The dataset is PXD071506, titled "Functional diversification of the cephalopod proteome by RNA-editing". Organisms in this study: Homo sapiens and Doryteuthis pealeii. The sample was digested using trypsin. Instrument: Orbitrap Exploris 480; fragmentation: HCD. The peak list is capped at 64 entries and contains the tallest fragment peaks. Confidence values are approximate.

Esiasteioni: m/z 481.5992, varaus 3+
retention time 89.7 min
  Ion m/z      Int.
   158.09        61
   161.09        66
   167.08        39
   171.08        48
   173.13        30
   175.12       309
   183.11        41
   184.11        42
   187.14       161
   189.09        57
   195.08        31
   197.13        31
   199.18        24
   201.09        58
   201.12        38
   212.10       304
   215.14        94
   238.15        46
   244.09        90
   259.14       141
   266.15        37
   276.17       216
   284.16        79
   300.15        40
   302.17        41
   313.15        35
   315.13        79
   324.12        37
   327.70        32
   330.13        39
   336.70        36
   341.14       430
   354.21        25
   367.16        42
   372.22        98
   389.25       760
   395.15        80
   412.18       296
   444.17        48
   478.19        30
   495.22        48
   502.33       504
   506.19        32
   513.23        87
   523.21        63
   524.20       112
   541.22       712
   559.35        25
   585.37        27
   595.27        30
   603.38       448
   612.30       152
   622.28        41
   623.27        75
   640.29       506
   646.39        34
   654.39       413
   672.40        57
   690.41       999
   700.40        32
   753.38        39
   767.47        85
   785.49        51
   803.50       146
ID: PNEAEVLSTILTR (near certain, 99%)
Molecular formula: C62H107N17O22 | Theoretical neutral mass: 1441.7777 Da | Error: -1.3 ppm | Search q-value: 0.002 | Order not fixed by the main ion series: P1-N2
Marked peaks: 158.09 y1-NH3 | 161.09 ST-CO internal | 171.08 ST-H2O internal | 173.13 LS-CO internal | 175.12 y1 | 183.11 LS-H2O internal | 184.11 a2 | 187.14 TI-CO internal | 189.09 ST internal | 195.08 b2-NH3 | 197.13 TI-H2O internal | 201.09 EA internal | 201.12 LS internal | 212.10 b2 | 215.14 TI internal | 244.09 NE internal | 259.14 y2-NH3 | 276.17 y2 | 284.16 LST-H2O internal | 300.15 AEV internal | 302.17 LST internal | 313.15 a3 | 315.13 NEA internal | 324.12 b3-NH3 | 330.13 EAE internal | 336.70 y6-H2O++ | 341.14 b3 | 372.22 y3-NH3 | 389.25 y3 | 395.15 b4-NH3 | 412.18 b4 | 444.17 NEAE internal | 502.33 y4 | 513.23 a5 | 523.21 b5-H2O | 524.20 b5-NH3 | 541.22 b5 | 585.37 y5-H2O | 603.38 y5 | 612.30 a6 | 622.28 b6-H2O | 623.27 b6-NH3 | 640.29 b6 | 672.40 y6-H2O | 690.41 y6 | 753.38 b7 | 785.49 y7-H2O | 803.50 y7